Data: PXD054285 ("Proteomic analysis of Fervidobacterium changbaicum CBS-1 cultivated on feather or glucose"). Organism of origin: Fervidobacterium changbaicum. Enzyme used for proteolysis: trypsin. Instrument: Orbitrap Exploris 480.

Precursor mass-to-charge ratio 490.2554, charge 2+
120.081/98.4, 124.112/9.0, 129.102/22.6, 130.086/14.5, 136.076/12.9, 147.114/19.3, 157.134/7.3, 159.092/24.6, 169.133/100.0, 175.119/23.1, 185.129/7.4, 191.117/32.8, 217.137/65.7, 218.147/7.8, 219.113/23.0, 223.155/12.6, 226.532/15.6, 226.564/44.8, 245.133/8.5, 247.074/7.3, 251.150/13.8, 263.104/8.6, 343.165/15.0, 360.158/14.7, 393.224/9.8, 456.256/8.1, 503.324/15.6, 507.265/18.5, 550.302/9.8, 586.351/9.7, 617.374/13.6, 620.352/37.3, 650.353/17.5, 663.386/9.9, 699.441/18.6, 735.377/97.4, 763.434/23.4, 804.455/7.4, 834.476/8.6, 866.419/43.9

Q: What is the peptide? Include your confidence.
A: {"LMDLNAFR": "99%"}

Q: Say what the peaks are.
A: 120.081 imm(F) | 175.119 y_1 | 191.117 int AF-CO | 217.137 a_2 | 219.113 int AF | 245.133 b_2 | 247.074 int MD | 360.158 b_3 | 393.224 y_3 | 507.265 y_4 | 620.352 y_5 | 735.377 y_6 | 866.419 y_7

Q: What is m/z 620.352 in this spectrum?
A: What appears at m/z 620.352 is y_5, namely the last 5 residues (LNAFR), charge 1+.

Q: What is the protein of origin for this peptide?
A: DNA gyrase subunit A (gyrA, A0ABX5QQI1), residues 533 to 540.

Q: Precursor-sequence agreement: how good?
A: We calculate m/z 490.2551, so the error is +0.6 ppm.

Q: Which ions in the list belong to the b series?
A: b2 and b3.